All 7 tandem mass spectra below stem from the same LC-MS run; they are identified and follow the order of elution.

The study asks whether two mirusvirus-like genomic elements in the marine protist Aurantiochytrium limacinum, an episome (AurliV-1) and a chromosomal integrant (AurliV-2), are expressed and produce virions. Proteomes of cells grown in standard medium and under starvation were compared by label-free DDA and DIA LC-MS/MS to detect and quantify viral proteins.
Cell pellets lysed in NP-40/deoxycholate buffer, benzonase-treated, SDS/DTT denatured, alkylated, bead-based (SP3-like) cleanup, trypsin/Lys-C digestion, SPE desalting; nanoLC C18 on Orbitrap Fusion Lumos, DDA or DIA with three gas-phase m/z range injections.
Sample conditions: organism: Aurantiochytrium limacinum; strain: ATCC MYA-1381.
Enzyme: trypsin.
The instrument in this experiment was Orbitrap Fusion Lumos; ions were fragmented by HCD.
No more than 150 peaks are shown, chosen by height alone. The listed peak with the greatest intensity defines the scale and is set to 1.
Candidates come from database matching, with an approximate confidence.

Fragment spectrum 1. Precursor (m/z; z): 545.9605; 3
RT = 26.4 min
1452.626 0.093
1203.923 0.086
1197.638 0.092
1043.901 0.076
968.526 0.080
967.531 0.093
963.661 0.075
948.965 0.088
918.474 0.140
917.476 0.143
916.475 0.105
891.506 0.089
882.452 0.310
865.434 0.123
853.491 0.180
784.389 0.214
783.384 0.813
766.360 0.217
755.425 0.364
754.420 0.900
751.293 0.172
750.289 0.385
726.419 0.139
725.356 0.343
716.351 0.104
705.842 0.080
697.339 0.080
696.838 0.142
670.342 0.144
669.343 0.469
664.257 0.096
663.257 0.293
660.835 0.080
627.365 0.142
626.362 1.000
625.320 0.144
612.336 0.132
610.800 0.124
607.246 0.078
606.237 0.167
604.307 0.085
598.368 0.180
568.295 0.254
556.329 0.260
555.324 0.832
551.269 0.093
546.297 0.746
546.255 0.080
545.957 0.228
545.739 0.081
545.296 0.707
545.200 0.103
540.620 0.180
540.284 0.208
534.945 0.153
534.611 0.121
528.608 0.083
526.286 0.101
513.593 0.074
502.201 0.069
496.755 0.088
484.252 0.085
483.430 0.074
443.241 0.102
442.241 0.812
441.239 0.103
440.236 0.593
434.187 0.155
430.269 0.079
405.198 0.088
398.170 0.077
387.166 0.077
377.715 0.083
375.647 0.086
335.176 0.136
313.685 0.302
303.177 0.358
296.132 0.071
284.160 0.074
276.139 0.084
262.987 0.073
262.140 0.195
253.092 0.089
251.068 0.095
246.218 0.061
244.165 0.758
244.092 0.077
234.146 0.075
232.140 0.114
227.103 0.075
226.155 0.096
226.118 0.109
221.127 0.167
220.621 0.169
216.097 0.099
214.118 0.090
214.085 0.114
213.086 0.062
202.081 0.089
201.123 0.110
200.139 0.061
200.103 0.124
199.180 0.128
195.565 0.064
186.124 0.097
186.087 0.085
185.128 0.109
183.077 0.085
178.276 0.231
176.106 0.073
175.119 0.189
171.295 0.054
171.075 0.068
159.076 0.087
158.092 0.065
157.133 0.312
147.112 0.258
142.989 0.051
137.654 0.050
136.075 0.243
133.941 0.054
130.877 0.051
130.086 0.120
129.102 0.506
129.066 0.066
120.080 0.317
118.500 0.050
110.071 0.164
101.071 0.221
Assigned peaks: imm Q 101.071 | imm H 110.071 | b2-NH3++ 120.080 | int(AG) 129.066 | int(IA-CO) 157.133 | y1-NH3 158.092 | y1 175.119 | int(IA) 185.128 | int(VN-CO) 186.124 | int(AQ) 200.103 | int(VN) 214.118 | int(NT) 216.097 | y4++ 220.621 | y2 232.140 | y5-NH3++ 276.139 | y3 303.177 | b6++ 313.685 | y6++ 335.176 | b7++ 377.715 | y4 440.236 | y4 isotope 441.239 | b4 442.241 | b4 isotope 443.241 | y9-H2O++ 496.755 | prec-NH3+++ 540.284 | prec-NH3+++ isotope 540.620 | prec+++ 545.957 | y5-NH3 551.269 | b5 555.324 | b5 isotope 556.329 | y5 568.295 | a6 598.368 | b6 626.362 | b6 isotope 627.365 | y6 669.343 | y6 isotope 670.342 | b7 754.420 | b7 isotope 755.425 | y7-NH3 766.360 | y7 783.384 | y7 isotope 784.389 | b8 853.491 | y8-NH3 865.434 | y8 882.452 | b9 967.531 | b9 isotope 968.526
Best hit: RVADIAQVNTQHAGR
Confidence: 99%
Mods: none
Theoretical neutral mass: 1634.8601 Da
Precursor neutral mass: 1634.860 Da

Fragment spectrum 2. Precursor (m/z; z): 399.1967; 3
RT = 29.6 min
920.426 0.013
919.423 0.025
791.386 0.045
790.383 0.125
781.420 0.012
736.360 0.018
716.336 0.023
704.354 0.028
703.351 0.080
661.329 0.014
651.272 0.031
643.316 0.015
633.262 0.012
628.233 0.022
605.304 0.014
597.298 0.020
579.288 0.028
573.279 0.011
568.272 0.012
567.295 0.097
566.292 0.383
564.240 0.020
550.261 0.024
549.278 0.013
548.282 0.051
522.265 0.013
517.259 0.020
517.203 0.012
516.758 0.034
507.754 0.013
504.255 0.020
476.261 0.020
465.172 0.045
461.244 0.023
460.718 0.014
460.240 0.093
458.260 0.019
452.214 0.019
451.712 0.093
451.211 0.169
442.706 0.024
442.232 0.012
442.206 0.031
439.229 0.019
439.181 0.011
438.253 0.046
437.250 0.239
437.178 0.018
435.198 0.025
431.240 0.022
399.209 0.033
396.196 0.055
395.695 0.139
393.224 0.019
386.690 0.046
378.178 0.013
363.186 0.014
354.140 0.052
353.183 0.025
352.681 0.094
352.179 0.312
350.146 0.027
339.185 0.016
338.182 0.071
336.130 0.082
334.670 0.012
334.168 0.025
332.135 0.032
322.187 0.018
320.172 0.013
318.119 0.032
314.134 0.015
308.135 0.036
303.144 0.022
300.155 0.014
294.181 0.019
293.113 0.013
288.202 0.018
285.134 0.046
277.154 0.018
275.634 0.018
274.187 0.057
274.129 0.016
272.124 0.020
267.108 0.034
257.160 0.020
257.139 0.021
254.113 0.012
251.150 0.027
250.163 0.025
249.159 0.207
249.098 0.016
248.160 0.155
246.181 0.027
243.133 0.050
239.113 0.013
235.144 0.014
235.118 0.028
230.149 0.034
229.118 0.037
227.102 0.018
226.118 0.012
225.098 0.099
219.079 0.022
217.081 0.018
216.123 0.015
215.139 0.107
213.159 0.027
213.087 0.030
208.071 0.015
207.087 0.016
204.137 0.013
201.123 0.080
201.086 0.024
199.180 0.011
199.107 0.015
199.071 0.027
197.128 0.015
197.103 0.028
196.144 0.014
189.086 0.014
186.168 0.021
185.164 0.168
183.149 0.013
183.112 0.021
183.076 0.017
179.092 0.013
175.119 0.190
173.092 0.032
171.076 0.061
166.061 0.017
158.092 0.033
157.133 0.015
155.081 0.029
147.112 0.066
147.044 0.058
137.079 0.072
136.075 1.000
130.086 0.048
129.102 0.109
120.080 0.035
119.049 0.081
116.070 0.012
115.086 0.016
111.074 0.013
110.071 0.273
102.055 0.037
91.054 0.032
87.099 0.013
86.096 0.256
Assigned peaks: imm L/I 86.096 | imm L/I isotope 87.099 | imm E 102.055 | imm H 110.071 | imm H isotope 111.074 | imm Y 136.075 | imm Y isotope 137.079 | y1-NH3 158.092 | y1 175.119 | int(ES-CO) 189.086 | int(SH-CO) 197.103 | int(ES-H2O) 199.071 | int(SH-H2O) 207.087 | int(LE-CO) 215.139 | int(ES) 217.081 | int(SH) 225.098 | int(HE-CO) 239.113 | int(LE) 243.133 | int(HE-H2O) 249.098 | a2 249.159 | a2 isotope 250.163 | y2-NH3 257.160 | int(HE) 267.108 | y2 274.187 | b2 277.154 | int(EY) 293.113 | int(ESH-H2O) 336.130 | y5++ 352.179 | y5++ isotope 352.681 | y5++ 2nd isotope 353.183 | int(ESH) 354.140 | y6-H2O++ 386.690 | y6++ 395.695 | y6++ isotope 396.196 | y3 437.250 | y3 isotope 438.253 | y7-H2O++ 451.211 | y7-H2O++ isotope 451.712 | y7-H2O++ 2nd isotope 452.214 | y8-H2O++ 507.754 | y8++ 516.758 | int(SHEY) 517.203 | y8++ isotope 517.259 | y4-H2O 548.282 | y4 566.292 | y4 isotope 567.295 | y5 703.351 | y5 isotope 704.354 | y6 790.383 | y6 isotope 791.386 | y7 919.423 | y7 isotope 920.426
Best hit: YLESHEYVR
Confidence: 99%
Mods: none
Theoretical neutral mass: 1194.5669 Da
Precursor neutral mass: 1194.568 Da

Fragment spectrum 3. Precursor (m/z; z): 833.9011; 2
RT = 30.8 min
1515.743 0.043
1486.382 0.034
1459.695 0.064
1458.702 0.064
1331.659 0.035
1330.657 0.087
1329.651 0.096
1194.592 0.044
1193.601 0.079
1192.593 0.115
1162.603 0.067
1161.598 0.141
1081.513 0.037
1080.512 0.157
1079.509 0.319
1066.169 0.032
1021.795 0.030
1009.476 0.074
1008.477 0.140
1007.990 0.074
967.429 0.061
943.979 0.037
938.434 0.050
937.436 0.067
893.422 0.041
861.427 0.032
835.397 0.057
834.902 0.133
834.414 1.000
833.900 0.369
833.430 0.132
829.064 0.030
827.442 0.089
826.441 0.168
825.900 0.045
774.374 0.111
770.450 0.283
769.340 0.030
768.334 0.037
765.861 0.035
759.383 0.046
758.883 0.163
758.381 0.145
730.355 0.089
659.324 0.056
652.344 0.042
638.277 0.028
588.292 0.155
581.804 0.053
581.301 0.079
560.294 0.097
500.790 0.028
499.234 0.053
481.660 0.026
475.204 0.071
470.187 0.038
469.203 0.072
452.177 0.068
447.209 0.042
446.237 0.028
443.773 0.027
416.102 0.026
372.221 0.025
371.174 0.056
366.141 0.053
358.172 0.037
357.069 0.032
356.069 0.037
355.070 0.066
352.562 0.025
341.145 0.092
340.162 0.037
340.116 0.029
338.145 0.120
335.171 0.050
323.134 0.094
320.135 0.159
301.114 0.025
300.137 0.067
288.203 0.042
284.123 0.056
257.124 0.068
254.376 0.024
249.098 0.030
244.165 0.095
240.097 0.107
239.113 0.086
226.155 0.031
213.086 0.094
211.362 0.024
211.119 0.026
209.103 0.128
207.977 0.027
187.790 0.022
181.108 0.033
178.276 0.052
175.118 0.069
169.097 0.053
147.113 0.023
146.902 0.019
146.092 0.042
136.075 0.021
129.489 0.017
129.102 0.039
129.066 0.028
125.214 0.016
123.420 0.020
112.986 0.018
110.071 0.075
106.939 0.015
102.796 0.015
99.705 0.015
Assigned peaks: imm H 110.071 | imm Y 136.075 | y1 175.118 | a2 181.108 | b2 209.103 | y2 288.203 | int(EGN) 301.114 | b3-H2O 320.135 | b3 338.145 | a4 447.209 | b4 475.204 | a5 560.294 | b5 588.292 | b6 659.324 | b7 730.355 | y7 774.374 | prec++ 833.900 | b8 893.422 | y8 937.436 | y8 isotope 938.434 | y9 1008.477 | y9 isotope 1009.476 | y11 1192.593 | y11 isotope 1193.601 | y12 1329.651 | y12 isotope 1330.657 | y12 2nd isotope 1331.659 | y13 1458.702 | y13 isotope 1459.695
Best hit: HAEHIAAYGEGNELR
Confidence: 99%
Mods: none
Theoretical neutral mass: 1665.7859 Da
Precursor neutral mass: 1665.788 Da

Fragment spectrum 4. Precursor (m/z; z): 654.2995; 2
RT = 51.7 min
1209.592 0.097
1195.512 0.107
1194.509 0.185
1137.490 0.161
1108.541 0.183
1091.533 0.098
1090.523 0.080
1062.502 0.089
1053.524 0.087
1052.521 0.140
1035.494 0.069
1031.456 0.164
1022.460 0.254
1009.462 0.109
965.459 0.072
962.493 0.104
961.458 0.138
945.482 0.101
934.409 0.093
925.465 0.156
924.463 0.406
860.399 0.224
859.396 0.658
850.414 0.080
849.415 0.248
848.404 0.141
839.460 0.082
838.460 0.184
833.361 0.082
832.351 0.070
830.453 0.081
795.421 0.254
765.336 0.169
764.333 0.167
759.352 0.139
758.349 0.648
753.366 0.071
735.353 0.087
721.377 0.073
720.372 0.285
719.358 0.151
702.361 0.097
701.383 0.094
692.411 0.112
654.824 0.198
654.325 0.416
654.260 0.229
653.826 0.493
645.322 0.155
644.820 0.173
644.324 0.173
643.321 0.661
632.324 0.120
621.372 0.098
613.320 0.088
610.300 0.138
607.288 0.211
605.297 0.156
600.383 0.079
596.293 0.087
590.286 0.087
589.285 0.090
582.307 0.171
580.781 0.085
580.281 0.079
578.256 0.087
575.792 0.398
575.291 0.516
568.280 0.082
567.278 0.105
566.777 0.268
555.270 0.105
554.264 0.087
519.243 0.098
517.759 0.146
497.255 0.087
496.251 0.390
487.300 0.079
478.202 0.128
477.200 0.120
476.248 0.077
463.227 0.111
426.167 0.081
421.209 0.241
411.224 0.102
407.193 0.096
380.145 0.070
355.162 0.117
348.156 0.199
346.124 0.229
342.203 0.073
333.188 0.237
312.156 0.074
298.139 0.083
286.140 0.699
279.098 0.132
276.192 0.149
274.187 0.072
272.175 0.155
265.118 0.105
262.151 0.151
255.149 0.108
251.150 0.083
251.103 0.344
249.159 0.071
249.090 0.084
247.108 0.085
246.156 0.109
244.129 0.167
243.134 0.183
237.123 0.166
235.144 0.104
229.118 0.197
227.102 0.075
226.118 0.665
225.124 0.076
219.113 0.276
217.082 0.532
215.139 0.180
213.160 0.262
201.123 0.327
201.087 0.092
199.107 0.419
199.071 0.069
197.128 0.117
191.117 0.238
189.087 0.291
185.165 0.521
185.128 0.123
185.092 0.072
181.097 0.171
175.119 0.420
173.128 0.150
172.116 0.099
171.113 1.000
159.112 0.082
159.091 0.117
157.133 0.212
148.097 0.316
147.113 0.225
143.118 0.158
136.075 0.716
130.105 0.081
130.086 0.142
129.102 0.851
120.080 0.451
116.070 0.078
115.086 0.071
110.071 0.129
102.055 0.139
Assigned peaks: imm F 120.080 | imm Y 136.075 | a2 143.118 | b2 171.113 | b2 isotope 172.116 | y1 175.119 | y2 262.151 | b3 286.140 | y3 333.188 | int(DYT) 380.145 | int(DFY) 426.167 | y4 496.251 | y4 isotope 497.255 | y5 643.321 | y5 isotope 644.324 | y6 758.349 | y6 isotope 759.352 | y7 859.396 | y7 isotope 860.399 | y8 1022.460 | y9 1137.490 | y10 1194.509 | y10 isotope 1195.512
Best hit: IGDYTDFYASR
Confidence: 99%
Mods: none
Theoretical neutral mass: 1306.5830 Da
Precursor neutral mass: 1306.584 Da

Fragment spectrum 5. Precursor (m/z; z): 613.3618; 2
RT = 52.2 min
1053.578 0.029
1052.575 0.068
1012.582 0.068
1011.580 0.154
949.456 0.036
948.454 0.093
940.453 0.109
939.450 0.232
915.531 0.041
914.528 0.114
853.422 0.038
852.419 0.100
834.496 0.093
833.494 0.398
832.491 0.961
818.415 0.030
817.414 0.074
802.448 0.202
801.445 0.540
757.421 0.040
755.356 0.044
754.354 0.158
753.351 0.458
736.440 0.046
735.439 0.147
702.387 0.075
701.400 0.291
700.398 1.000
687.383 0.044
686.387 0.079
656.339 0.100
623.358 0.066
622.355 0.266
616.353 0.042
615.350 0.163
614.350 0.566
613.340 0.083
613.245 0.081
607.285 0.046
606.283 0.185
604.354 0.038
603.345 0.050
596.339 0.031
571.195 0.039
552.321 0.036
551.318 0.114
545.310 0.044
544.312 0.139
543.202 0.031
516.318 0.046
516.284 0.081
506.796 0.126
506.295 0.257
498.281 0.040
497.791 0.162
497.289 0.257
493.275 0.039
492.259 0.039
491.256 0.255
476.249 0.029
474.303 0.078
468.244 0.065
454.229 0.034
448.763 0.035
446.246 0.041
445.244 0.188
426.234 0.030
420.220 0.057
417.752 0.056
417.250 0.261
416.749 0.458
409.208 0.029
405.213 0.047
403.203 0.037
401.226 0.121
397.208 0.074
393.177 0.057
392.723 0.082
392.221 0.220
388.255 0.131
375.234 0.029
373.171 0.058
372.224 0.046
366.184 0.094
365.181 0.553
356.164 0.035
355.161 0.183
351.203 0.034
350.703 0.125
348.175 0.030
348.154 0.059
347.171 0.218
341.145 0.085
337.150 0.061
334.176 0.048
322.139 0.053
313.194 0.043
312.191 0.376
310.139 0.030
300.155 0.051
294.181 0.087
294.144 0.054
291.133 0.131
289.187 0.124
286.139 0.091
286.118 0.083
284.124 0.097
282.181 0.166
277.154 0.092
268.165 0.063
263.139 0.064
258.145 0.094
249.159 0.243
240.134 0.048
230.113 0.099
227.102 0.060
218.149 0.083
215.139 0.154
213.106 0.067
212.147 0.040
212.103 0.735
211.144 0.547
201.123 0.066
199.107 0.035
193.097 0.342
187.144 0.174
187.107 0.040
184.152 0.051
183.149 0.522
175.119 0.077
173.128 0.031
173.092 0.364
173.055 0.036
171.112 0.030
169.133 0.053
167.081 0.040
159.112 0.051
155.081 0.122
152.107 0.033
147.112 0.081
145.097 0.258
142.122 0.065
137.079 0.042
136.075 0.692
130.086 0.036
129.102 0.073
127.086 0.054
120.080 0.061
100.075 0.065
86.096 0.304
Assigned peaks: imm L/I 86.096 | y1 175.119 | a2 187.144 | b2 215.139 | b3-H2O 294.181 | b3 312.191 | b3 isotope 313.194 | y6++ 350.703 | y6++ isotope 351.203 | y3 375.234 | y7-H2O++ 392.221 | y7-H2O++ isotope 392.723 | y7++ 401.226 | y8-H2O++ 448.763 | y4 474.303 | y9-H2O++ 497.289 | y9-H2O++ isotope 497.791 | y9++ 506.295 | y9++ isotope 506.796 | y5 603.345 | y6 700.398 | y6 isotope 701.400 | y7 801.445 | y7 isotope 802.448 | y8 914.528 | y8 isotope 915.531 | y9 1011.580 | y9 isotope 1012.582
Best hit: LTPLTPEVISR
Confidence: 99%
Mods: none
Theoretical neutral mass: 1224.7078 Da
Precursor neutral mass: 1224.709 Da

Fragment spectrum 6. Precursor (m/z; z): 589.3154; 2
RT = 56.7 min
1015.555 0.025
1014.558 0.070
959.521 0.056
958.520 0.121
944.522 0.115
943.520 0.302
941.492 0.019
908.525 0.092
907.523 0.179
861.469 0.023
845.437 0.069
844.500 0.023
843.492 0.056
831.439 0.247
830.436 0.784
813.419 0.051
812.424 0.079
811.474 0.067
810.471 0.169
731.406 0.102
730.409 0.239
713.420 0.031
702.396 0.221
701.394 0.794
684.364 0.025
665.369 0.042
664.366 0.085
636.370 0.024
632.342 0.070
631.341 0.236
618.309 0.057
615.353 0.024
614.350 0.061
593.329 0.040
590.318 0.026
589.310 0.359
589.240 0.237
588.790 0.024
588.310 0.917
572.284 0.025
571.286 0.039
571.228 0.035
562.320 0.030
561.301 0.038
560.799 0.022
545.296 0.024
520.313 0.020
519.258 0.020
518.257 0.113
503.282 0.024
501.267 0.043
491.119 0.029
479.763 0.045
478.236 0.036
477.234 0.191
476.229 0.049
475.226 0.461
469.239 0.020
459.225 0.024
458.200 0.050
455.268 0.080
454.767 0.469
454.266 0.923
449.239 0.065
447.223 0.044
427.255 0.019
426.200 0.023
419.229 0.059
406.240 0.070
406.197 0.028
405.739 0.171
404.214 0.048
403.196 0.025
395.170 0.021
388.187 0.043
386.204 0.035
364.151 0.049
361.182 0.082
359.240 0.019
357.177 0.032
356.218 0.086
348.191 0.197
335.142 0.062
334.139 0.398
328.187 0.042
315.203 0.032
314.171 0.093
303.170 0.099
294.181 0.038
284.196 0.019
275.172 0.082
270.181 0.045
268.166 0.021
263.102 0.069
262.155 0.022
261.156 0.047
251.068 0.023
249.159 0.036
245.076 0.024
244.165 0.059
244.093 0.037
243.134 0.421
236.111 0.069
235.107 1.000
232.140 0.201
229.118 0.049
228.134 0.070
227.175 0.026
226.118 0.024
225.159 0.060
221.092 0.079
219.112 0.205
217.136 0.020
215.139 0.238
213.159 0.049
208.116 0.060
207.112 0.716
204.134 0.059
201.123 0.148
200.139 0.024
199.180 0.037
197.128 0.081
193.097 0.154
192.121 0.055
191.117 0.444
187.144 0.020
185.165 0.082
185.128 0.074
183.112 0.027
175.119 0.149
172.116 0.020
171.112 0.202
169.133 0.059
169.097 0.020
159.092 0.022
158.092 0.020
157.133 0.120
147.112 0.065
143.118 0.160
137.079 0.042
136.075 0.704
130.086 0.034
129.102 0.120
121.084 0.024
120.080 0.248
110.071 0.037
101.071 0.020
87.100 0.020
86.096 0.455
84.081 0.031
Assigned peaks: imm L/I 86.096 | imm L/I isotope 87.100 | imm Y 136.075 | imm Y isotope 137.079 | int(AI-CO) 157.133 | y1-NH3 158.092 | y1 175.119 | int(AI) 185.128 | int(IL-CO) 199.180 | int(LN-CO) 200.139 | a2 207.112 | a2 isotope 208.116 | int(IE-CO) 215.139 | int(IL) 227.175 | int(LN) 228.134 | y2 232.140 | b2 235.107 | b2 isotope 236.111 | int(IE) 243.134 | int(NE) 244.093 | int(AIE) 314.171 | b3 348.191 | int(IEI) 356.218 | int(LNE) 357.177 | y3 361.182 | int(AIEI) 427.255 | a4 449.239 | y4-NH3 458.200 | b4-H2O 459.225 | y4 475.226 | y4 isotope 476.229 | b4 477.234 | b4 isotope 478.236 | y5-NH3 571.286 | y5-NH3 isotope 572.284 | prec++ 589.310 | y6-NH3 684.364 | y6 701.394 | y6 isotope 702.396 | y7-H2O 812.424 | y7 830.436 | y7 isotope 831.439 | y8 943.520 | y8 isotope 944.522 | y9 1014.558 | y9 isotope 1015.555
Best hit: YAIEILNEGR
Confidence: 99%
Mods: none
Theoretical neutral mass: 1176.6139 Da
Precursor neutral mass: 1176.616 Da

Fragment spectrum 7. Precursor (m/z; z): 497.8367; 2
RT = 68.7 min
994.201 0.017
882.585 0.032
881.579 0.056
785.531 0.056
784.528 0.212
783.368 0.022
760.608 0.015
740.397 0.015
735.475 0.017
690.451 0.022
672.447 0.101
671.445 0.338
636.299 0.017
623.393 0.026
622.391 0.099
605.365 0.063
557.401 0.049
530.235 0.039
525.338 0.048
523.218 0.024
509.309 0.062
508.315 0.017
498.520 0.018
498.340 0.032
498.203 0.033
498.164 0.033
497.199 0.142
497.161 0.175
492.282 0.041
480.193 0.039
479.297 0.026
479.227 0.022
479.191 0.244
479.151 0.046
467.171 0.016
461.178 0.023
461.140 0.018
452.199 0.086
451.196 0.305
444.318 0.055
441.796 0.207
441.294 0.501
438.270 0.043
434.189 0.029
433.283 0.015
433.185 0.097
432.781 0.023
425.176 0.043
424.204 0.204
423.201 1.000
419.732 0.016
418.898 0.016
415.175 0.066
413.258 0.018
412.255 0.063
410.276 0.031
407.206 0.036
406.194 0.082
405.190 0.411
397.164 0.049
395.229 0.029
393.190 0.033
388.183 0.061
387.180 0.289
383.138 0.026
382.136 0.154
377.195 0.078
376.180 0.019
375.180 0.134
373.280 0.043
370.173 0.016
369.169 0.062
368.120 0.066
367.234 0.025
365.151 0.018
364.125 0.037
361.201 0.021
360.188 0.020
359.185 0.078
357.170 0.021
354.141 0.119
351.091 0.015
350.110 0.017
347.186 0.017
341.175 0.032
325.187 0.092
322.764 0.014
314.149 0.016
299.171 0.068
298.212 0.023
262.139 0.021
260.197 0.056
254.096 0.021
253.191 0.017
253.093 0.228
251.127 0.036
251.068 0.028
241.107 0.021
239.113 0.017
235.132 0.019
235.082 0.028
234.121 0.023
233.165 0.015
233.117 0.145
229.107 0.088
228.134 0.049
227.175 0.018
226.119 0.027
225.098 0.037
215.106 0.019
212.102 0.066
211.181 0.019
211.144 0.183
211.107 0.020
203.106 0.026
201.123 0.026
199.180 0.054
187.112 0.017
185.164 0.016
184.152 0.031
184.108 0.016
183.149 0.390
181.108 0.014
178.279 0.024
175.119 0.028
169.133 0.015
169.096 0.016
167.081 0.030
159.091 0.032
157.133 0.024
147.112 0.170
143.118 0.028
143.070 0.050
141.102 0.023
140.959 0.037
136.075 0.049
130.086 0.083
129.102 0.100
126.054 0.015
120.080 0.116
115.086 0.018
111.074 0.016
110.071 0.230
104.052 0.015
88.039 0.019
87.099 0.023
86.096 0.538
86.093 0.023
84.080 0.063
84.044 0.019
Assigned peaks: imm K-NH3 84.080 | imm L/I 86.096 | imm L/I isotope 87.099 | y1-H2O 129.102 | y1-NH3 130.086 | y1 147.112 | a2 183.149 | a2 isotope 184.152 | b2 211.144 | y2 260.197 | int(LAL) 298.212 | int(NLA) 299.171 | int(PLN) 325.187 | y3 373.280 | a4 410.276 | int(LNLA) 412.255 | int(LNLA) isotope 413.258 | y8-NH3++ 432.781 | y8-NH3++ isotope 433.283 | b4 438.270 | y8++ 441.294 | y8++ isotope 441.796 | y4 444.318 | int(PLNLA) 509.309 | y5 557.401 | b6-NH3 605.365 | b6 622.391 | b6 isotope 623.393 | y6 671.445 | y6 isotope 672.447 | b7 735.475 | y7 784.528 | y7 isotope 785.531 | y8 881.579 | y8 isotope 882.585
Best hit: IPLNLALLK
Confidence: 99%
Mods: none
Theoretical neutral mass: 993.6587 Da
Precursor neutral mass: 993.659 Da